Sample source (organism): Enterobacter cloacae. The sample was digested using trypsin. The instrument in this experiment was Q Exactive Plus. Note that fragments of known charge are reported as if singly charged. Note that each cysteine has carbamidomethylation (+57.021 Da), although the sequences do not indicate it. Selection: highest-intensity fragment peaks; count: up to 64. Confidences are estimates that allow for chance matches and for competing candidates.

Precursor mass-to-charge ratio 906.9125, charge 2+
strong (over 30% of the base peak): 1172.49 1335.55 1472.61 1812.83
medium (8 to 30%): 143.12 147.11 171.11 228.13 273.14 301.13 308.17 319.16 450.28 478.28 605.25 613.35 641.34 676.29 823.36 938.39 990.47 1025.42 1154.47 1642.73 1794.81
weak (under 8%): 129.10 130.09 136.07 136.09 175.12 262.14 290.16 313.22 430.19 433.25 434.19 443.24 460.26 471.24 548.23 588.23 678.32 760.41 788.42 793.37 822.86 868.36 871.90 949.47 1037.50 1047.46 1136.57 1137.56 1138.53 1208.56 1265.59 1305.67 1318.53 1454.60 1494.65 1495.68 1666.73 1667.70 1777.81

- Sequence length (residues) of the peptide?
  The peptide has 17 residues.

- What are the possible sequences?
  AVGLHYFSDFAGNDGDK (99%)

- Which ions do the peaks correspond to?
  y1-H2O 129.10
y1-NH3 130.09
imm Y 136.07
a2 143.12
y1 147.11
b2 171.11
b3 228.13
y2 262.14
int HY-CO 273.14
int HY 301.13
int GLH 308.17
y3 319.16
y4 434.19
a5 450.28
b5-H2O 460.26
int GLHY 471.24
b5 478.28
y5 548.23
y6-NH3 588.23
y6 605.25
a6 613.35
b6 641.34
y7 676.29
a7 760.41
b7 788.42
y8 823.36
y9 938.39
b9 990.47
y10 1025.42
y11-H2O 1154.47
y11 1172.49
b11 1208.56
b12 1265.59
y12-NH3 1318.53
y12 1335.55
y13-H2O 1454.60
y13 1472.61
b14 1494.65
b14 M+1 1495.68
y15 1642.73
b16 1666.73
precursor 1812.83